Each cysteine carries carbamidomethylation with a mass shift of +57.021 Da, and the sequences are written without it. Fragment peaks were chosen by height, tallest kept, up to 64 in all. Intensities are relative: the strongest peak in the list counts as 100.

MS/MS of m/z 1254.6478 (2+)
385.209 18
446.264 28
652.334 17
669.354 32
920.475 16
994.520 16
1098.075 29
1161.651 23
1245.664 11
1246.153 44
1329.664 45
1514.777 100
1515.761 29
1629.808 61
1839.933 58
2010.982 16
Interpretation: VVDALGNPIDGKGPLGNTQTDAVEK (prob. 90%)
Modified residues: none | Formula: C107H178N30O39 | Calculated monoisotopic mass: 2507.2867 Da | Explained intensity: 90% | Backbone bonds with an ion: 8 of 24 | Order not fixed by the main ion series: V1-D3, G6-N7, P8-I9, G11-K12, G13-D21, A22-K25
Annotation:
b4	385.209
y4	446.264
b7-NH3	652.334
b7	669.354
y18++	920.475
b10	994.520
y22++	1098.075
prec-H2O++	1245.664
prec-NH3++	1246.153
y13	1329.664
y15	1514.777
y16	1629.808
y18	1839.933
y20	2010.982

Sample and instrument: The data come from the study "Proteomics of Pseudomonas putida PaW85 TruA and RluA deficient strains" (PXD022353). In terms of species, the sample is from Pseudomonas putida KT2440. Sample details: strain: PaW85 (KT2440 isogenic); material: whole cells; genotype: truA deletion; medium: M9 glucose + casamino acids; time: mid-log phase. The proteins were cleaved with trypsin. Instrument of acquisition: LTQ Orbitrap XL.